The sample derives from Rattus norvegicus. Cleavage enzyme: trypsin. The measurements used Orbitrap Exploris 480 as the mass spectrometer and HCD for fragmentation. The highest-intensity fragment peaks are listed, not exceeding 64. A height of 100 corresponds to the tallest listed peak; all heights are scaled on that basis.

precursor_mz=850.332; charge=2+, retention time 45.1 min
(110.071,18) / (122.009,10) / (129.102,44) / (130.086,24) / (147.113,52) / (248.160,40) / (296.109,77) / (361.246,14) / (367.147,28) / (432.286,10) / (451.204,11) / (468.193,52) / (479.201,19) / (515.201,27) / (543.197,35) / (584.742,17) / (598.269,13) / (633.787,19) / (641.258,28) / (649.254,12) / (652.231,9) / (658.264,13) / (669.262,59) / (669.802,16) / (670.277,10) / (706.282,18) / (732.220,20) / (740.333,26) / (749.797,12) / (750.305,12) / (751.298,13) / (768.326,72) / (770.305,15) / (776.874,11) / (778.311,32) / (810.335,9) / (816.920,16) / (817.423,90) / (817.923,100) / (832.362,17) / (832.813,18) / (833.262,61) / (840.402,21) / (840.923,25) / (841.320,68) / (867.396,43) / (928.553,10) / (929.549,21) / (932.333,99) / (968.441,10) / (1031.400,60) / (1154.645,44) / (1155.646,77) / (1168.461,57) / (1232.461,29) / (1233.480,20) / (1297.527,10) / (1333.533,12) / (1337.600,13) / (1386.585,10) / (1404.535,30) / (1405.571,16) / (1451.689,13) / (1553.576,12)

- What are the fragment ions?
  m/z 147.113: y1 +K
m/z 296.109: y2 +C[Methylthio]
m/z 367.147: y3 +A
m/z 468.193: y4 +T
m/z 732.220: y6 +C[Methylthio]D
m/z 833.262: y7 +T
m/z 932.333: y8 +V
m/z 1031.400: y9 +V
m/z 1168.461: y10 +H
m/z 584.742: y10++
m/z 1297.527: y11 +E
m/z 649.254: y11++
m/z 706.282: y12++ +N
m/z 749.797: y13++ +S
m/z 778.311: y14++ +G
m/z 669.262: b7
m/z 768.326: b8 +V
m/z 867.396: b9 +V
m/z 968.441: b10 +T
m/z 1232.461: b12 +C[Methylthio]D
m/z 1333.533: b13 +T
m/z 1404.535: b14 +A
m/z 1553.576: b15 +C[Methylthio]
m/z 129.102: y1-H2O
m/z 130.086: y1-NH3
m/z 652.231: b7-NH3
m/z 750.305: b8-H2O
m/z 751.298: b8-NH3
m/z 658.264: b13-H2O++
m/z 740.333: a8
m/z 841.320: precursor-H2O++
m/z 110.071: H immonium

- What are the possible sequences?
  #1 GSGSNEHVVTC[Methylthio]DTAC[Methylthio]K (confidence 99%)

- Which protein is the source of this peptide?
  Transmembrane protein 214 (Tmem214, A1L1L2), residues 452 to 467.

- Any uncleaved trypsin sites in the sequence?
  No, none.